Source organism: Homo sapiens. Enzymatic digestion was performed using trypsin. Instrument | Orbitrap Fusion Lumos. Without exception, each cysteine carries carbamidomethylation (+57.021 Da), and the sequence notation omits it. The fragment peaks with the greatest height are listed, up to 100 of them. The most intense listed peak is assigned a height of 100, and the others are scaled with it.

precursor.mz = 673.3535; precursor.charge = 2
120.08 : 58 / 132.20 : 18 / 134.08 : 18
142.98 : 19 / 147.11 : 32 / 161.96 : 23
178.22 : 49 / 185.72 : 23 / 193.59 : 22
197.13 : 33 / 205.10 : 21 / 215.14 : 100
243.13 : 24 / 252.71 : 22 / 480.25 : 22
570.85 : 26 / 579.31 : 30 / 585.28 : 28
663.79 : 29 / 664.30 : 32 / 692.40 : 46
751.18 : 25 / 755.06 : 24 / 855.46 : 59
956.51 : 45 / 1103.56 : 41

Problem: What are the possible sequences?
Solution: EIFTYLVEGFK
P(correct): 99%

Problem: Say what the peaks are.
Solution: 120.08 imm. F, 147.11 y1, 215.14 a2, 243.13 b2, 480.25 y4, 579.31 y5, 692.40 y6, 855.46 y7, 956.51 y8, 1103.56 y9